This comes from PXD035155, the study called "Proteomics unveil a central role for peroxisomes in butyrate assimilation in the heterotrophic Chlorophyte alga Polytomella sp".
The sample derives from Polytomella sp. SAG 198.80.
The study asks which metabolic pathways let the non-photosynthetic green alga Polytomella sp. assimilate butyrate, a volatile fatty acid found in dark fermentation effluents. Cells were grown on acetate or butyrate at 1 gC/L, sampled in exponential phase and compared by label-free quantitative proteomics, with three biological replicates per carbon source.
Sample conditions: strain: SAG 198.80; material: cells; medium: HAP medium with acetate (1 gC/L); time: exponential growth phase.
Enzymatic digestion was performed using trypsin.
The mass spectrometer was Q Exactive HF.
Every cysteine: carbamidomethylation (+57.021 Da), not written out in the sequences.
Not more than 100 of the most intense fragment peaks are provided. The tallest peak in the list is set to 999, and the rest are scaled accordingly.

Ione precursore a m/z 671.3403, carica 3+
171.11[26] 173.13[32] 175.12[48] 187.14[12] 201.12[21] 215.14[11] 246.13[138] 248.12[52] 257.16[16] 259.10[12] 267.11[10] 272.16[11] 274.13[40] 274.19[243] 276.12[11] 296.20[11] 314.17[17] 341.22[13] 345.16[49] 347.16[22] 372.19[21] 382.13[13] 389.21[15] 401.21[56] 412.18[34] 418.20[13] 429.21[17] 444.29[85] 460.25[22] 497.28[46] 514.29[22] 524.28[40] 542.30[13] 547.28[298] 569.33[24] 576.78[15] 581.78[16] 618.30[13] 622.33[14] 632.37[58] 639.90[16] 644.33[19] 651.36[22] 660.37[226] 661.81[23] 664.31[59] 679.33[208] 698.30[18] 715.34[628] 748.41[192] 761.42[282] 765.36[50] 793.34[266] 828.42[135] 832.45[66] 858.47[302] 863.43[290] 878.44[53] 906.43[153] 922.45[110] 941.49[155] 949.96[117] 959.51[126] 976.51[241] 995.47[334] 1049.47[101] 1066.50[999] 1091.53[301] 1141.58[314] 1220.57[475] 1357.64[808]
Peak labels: y1 (175.12) | y2 (274.19) | y3 (389.21) | y4 (460.25) | y5 (547.28) | y6 (660.37) | y7 (761.42) | y8 (832.45) | y10 (976.51) | y11 (1091.53) | y12 (1220.57) | y13 (1357.64) | y13++ (679.33) | y19++ (949.96) | b2 (171.11) | b5 (429.21) | b6 (542.30) | y2-NH3 (257.16) | y3-NH3 (372.19) | b5-NH3 (412.18) | b6-H2O (524.28) | b12-H2O++ (581.78) | internal-LS-CO (173.13) | internal-TL-CO (187.14) | internal-LS (201.12) | internal-TL (215.14) | internal-SGN (259.10) | internal-HE (267.11) | internal-LSA (272.16) | internal-NLI (341.22) | internal-HED (382.13)
Putative peptide: LGSGNLIHEDGSATLSADVR (99%)
Chemical formula: C83H138N26O32
Error: +1.0 ppm
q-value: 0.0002
Source protein: 4Fe-4S Mo/W bis-MGD-type domain-containing protein (PPAR00522_LOCUS2517, A0A7S0YAQ0)
Position in protein: 97-116
Neutral mass: 2010.999 Da
Stretches of unproven order: S3-N5, G11-S12
Another precursor seems to contribute: NRETYEIM(ox)TPESVGLTR [z=3] - y6 (632.37) | b5 (664.31) | b6 (793.34) | y8 (858.47) | b7 (906.43) | y9 (959.51)